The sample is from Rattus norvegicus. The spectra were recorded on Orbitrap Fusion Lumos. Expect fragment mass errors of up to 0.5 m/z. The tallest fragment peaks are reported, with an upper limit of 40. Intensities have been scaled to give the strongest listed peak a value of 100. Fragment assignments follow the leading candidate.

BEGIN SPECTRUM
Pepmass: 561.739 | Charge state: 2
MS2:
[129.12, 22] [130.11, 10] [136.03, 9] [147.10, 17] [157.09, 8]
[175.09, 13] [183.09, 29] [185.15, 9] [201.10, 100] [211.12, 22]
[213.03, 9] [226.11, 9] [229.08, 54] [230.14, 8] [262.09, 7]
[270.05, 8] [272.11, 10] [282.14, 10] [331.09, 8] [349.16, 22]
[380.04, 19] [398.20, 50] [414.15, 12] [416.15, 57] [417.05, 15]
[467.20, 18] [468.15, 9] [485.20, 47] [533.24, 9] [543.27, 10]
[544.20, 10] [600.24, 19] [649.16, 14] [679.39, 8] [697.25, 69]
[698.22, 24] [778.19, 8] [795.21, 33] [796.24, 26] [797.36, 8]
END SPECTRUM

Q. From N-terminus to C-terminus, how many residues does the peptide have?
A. 10 residues in total.

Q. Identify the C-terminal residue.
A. The residue is lysine (K).

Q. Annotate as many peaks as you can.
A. 201.10: a2 | 697.25: y7-98 | 416.15: y4 | 229.08: b2 | 398.20: y7^2+ or y4-18 | 485.20: y5-98 | 795.21: y7 | 698.22: y6 | 349.16: y7-98^2+ | 129.12: y1-18 | 211.12: b2-18 | 600.24: y6-98 | 147.10: y1 | 417.05: y4 isotope | 778.19: y7-17 | 262.09: y2

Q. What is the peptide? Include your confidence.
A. EVVPDS[Phospho]PGDK (0.99)

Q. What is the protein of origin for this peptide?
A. Microtubule-associated protein 1A (Map1a, P34926), residues 593 to 602.

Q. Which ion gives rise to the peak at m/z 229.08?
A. m/z 229.08, ion b2, the first 2 residues (EV), charge 1+.

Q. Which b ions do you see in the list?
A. b2.